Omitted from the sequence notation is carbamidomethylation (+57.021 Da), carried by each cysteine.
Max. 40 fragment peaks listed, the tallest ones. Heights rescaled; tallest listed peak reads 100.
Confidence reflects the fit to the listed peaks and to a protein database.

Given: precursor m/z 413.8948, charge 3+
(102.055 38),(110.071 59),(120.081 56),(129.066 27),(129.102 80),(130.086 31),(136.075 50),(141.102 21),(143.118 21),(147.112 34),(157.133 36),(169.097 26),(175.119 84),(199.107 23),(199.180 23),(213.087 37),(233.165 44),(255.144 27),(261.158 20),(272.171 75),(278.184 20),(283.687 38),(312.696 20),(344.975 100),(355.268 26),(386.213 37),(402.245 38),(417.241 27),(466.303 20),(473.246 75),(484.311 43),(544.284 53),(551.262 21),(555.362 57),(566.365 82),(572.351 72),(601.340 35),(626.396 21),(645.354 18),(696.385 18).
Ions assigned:
175.119  y1
473.246  y4
272.171  y2
544.284  y5
484.311  b4
102.055  E immonium
386.213  y3
255.144  y2-NH3
355.268  b3
466.303  b4-H2O
696.385  b6
Suggested sequence: KLIEPDASNPR
Est. probability: 0.99
Not ruled out: none
Mods: none
Molecular formula: C53H90N16O18
Precursor mass error: +0.5 ppm
Intensity explained: 30%
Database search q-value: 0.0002
Order not shown by the fragments: K1-I3, P5-D6

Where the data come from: Proteolysis: trypsin. The peptide ions were fragmented by HCD; the mass spectrometer was Q Exactive HF.